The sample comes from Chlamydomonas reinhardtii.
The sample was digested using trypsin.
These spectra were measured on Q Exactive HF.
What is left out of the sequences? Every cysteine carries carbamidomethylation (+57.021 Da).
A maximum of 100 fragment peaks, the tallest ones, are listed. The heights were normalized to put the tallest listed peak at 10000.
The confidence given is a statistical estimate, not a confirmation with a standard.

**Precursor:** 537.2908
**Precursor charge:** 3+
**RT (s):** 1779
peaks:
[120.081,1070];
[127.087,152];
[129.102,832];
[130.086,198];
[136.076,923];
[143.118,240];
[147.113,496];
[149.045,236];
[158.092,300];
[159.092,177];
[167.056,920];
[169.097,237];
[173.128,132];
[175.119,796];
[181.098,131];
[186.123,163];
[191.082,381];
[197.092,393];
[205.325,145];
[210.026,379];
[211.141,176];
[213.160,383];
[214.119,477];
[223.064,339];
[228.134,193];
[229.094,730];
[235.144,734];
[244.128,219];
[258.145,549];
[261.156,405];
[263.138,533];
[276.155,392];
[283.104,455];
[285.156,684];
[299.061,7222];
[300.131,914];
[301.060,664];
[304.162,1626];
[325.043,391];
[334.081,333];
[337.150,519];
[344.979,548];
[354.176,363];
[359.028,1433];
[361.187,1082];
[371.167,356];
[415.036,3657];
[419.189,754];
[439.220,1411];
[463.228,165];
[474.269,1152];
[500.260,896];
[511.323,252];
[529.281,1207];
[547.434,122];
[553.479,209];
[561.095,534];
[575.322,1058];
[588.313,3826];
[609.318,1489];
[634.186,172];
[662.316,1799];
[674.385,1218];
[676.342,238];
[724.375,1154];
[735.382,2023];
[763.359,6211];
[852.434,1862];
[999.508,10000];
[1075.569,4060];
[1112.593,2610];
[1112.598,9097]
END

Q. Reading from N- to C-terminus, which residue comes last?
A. Lysine [K].

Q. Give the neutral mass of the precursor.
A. The neutral mass is 1608.851 Da, from (m/z − 1.00728) × 3.

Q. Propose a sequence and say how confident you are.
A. VNNAVLFDKAVYEK
Est. probability: 98%

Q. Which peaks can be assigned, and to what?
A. 147.113 [y(1)], 276.155 [y(2)], 439.220 [y(3)], 609.318 [y(5)], 852.434 [y(7)], 999.508 [y(8)], 500.260 [y(8)^2], 1112.598 [y(9)], 214.119 [b(2)], 129.102 [y(1)-H2O], 130.086 [y(1)-NH3], 258.145 [y(2)-H2O], 197.092 [b(2)-NH3], 186.123 [a(2)], 285.156 [int. NAV], 300.131 [int. NNA], 120.081 [F immonium], 136.076 [Y immonium]

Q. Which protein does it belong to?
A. 40S ribosomal protein S25 (CHLRE_08g382500v5, A8IZ36), residues 36 to 49.